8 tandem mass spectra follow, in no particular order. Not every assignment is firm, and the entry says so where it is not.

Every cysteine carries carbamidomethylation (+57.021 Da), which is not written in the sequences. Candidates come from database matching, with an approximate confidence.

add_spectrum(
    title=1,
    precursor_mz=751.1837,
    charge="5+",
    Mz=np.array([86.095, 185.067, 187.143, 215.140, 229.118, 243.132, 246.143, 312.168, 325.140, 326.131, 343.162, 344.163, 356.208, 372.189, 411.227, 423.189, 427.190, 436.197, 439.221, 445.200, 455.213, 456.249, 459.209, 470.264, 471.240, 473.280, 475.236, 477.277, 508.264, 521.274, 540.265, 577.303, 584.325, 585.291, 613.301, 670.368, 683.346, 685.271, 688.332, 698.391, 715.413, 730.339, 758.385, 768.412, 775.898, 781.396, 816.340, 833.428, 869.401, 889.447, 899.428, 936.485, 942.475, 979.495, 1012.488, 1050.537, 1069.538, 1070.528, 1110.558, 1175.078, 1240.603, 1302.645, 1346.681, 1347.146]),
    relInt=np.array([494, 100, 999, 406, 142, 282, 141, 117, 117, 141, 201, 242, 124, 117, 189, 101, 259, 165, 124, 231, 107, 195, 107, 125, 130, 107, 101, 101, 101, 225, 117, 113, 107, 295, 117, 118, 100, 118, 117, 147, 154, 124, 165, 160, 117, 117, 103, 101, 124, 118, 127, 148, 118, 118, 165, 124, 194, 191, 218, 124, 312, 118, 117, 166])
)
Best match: TIDDLEETLASAKEENVEIHQTLDQTLLELNNL (prob. 60%)
What each peak is: a2 187.14 | imm L/I 86.10 | b2 215.14 | y5-NH3 585.29 | b4-H2O 427.19 | b4 445.20 | b20-H2O^2 1110.56 | y3-NH3 343.16 | y4-NH3 456.25 | b9-H2O 1012.49 | y6 715.41 | y6-NH3 698.39 | y2-NH3 229.12 | y2 246.14 | LELN internal 470.26 | b21-NH3^2 1175.08 | y26^3 979.50 | b5-H2O 540.27 | y4 473.28

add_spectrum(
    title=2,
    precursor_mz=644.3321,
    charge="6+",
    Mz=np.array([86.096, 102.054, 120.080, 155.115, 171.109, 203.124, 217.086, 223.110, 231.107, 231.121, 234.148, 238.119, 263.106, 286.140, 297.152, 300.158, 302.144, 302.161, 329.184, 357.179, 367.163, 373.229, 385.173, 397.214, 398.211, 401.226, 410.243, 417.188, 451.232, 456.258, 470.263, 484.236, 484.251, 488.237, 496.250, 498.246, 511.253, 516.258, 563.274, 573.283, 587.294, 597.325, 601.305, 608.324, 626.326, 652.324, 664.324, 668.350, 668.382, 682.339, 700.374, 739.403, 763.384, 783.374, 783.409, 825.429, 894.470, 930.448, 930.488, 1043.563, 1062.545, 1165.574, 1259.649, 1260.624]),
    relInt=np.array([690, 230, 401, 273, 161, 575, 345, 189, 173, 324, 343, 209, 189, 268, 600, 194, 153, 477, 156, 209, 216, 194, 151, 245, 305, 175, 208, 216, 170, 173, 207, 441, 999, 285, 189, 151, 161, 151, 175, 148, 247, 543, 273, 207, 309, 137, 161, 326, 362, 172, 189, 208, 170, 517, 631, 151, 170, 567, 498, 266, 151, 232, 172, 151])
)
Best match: VMAVDALASSHPLSTPASEINTPAQISELFDAISYSK (prob. 90%)
What each peak is: imm L/I 86.10 | a2 203.12 | y8 930.45 | y5 597.33 | y7 783.37 | b3 302.16 | y4 484.24 | imm F 120.08 | y2 234.15 | y6 668.35 | b2 231.12 | AVD internal 286.14 | y9 1043.56 | b6 587.29 | y3 397.21 | EIN internal 357.18 | PAQI internal 410.24 | DAL internal 300.16 | a4 373.23 | b7 700.37 | b4 401.23 | INT internal 329.18 | b5-H2O 498.25 | b5 516.26 | PASE internal 385.17

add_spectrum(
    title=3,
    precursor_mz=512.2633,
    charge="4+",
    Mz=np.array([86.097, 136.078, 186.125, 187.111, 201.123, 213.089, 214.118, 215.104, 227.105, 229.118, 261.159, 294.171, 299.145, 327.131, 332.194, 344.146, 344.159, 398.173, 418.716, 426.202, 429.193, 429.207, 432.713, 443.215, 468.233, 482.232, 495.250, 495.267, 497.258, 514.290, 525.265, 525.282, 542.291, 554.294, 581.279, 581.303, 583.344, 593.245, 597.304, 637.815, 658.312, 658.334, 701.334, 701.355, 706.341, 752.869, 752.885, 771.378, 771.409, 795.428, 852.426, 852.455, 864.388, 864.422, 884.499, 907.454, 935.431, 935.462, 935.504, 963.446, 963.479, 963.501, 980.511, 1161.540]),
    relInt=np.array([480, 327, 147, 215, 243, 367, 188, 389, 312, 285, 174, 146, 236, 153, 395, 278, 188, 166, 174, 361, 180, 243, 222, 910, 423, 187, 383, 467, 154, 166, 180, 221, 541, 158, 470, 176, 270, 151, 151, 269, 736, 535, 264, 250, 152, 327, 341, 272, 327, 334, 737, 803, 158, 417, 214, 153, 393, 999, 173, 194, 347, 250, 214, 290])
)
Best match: VDIDVPDVNVQGPDWHLK (prob. 90%)
What each peak is: b4 443.22 | y7 852.43 | b5 542.29 | imm L/I 86.10 | b2 215.10 | PDVN internal 426.20 | y8-NH3 963.48 | y13^2 752.89 | y6 795.43 | DID internal 344.15 | y4 583.34 | a2 187.11 | y8 980.51 | y8-NH3^2 482.23 | a5 514.29 | y16-H2O^2 907.45 | y10^2 597.30
Probable co-eluting peptide: RHPYFYAPELLYYANK, charge 4, m/z 512.01; its peaks: y2 261.16 | b2 294.17 | y3 332.19 | b5 701.36 | y6 771.41 | b6 864.42 | b7 935.46

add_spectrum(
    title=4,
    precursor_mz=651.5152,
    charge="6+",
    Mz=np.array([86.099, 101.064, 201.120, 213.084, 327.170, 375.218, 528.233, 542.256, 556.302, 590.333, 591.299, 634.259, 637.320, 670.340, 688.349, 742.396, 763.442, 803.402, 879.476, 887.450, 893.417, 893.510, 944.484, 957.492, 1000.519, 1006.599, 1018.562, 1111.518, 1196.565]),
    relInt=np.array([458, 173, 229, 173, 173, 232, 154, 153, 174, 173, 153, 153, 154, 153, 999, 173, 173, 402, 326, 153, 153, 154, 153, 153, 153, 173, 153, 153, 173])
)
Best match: SLGNVIDPLDVIYGISLQGLHNQLLNSNLDPSEVEK (prob. 60%)
What each peak is: y6 688.35 | imm L/I 86.10 | y3 375.22 | b2 201.12 | y5 591.30 | y6-H2O 670.34

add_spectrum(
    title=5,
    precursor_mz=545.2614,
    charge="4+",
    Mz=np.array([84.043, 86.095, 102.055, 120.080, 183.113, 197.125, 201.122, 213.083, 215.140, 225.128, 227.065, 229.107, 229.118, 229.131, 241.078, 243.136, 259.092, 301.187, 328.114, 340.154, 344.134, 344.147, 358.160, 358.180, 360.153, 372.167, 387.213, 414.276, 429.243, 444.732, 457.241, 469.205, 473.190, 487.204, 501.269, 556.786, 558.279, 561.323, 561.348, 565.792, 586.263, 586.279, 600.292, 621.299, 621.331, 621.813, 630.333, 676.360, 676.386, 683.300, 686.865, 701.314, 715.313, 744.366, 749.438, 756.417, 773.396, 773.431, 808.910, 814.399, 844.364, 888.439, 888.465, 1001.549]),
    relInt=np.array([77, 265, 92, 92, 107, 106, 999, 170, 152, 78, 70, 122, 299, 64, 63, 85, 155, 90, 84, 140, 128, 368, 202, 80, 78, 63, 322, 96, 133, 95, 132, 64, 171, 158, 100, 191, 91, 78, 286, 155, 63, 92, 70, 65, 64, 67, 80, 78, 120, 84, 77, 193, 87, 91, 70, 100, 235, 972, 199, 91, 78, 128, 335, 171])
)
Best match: AQAVSEEEEEEEGKSSSPKK (prob. 45%)
What each peak is: a5 429.24 | b5 457.24 | b6 586.28 | imm E 102.06 | b7 715.31 | b8 844.36 | imm E-H2O 84.04

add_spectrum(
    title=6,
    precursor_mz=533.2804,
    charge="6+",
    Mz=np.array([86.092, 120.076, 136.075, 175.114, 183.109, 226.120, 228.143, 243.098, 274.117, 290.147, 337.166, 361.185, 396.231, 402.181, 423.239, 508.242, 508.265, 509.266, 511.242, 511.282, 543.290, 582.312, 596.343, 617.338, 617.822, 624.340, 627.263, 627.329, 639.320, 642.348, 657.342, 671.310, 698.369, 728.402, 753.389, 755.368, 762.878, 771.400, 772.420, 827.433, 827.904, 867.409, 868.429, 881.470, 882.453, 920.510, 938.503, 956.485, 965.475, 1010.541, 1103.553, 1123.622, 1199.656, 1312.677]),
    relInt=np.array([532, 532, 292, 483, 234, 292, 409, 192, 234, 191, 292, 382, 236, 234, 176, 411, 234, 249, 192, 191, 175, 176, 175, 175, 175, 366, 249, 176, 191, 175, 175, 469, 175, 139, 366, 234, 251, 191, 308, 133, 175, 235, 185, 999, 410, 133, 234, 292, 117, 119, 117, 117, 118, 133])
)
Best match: EVKGDLENAFLNLVQCIQNKPLYFADR (prob. 90%)
What each peak is: y5 671.31 | y4 508.24 | y3 361.19 | b6-H2O 624.34 | b7-H2O 753.39 | imm Y 136.08 | b9 956.49 | y12^2 762.88 | b4-H2O 396.23 | b8-H2O 867.41 | QCI internal 402.18 | b5-H2O 511.24 | y2 290.15 | b7 771.40 | y10-NH3^2 617.82 | b6 642.35 | b15-NH3^2 827.43 | b12-H2O 1312.68 | b10 1103.55

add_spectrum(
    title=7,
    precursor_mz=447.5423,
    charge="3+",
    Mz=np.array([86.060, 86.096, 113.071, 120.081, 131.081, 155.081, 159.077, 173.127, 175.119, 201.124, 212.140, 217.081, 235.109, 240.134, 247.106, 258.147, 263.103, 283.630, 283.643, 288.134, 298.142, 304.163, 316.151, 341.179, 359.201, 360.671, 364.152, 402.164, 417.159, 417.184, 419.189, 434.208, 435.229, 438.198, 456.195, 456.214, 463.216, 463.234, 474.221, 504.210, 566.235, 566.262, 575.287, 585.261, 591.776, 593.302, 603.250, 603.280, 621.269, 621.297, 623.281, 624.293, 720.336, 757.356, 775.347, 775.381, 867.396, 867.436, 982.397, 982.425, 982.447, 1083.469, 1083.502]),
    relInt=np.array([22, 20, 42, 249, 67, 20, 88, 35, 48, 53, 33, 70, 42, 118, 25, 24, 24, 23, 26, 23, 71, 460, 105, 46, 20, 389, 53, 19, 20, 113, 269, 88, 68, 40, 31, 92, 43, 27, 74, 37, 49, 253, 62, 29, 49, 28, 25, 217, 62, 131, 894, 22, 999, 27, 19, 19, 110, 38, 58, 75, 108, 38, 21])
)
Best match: GTVTDFPGFDER (prob. 99%)
What each peak is: y6 720.34 | y5 623.28 | y2 304.16 | y6^2 360.67 | y3 419.19 | y4 566.26 | imm F 120.08 | b6-H2O 603.28 | b6 621.30 | b3-H2O 240.13 | y7 867.40 | VTD internal 316.15 | b5-H2O 456.21 | y7^2 434.21 | b2 159.08 | y8 982.43 | b5 474.22 | VTD-H2O internal 298.14 | TD internal 217.08 | a2 131.08 | TV internal 201.12 | TDF internal 364.15 | y10^2 591.78 | y1 175.12 | b4-H2O 341.18 | DF-CO internal 235.11 | y9 1083.47 | b8-H2O 757.36 | b3 258.15 | DF internal 263.10 | y4^2 283.63 | PG internal 155.08 | b8 775.35 | y3-NH3 402.16

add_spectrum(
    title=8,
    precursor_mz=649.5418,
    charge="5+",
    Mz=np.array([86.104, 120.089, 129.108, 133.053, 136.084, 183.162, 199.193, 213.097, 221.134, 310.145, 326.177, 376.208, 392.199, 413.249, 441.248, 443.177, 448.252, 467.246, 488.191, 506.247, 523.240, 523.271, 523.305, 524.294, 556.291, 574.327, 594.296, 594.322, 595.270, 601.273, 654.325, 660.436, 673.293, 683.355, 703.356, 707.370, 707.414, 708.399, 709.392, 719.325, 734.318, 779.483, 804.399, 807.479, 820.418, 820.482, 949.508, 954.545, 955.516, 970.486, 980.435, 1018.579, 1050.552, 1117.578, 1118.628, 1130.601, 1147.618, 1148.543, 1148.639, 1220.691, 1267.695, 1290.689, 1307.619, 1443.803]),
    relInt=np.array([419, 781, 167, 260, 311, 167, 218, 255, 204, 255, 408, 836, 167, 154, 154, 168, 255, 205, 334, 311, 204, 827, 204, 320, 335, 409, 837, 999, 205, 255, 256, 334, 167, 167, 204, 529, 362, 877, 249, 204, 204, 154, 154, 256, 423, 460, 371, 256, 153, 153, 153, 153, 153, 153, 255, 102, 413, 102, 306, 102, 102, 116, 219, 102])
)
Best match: GKYVVLFFYPLDFTFVCPTEIIAFSNR (prob. 90%)
What each peak is: y5 594.30 | y4 523.27 | y6 707.37 | y7 820.48 | y10 1147.62 | y8 949.51 | y11^2 654.33 | b7 807.48 | b8 954.55 | b4 448.25 | y11 1307.62 | a7 779.48 | y9 1050.55 | y10-NH3 1130.60

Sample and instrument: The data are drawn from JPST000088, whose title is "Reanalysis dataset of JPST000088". The sample derives from Homo sapiens. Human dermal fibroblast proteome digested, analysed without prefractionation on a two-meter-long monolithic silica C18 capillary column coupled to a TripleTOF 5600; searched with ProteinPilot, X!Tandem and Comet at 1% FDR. The peptides result from digestion with trypsin. Spectra were acquired on TripleTOF 5600.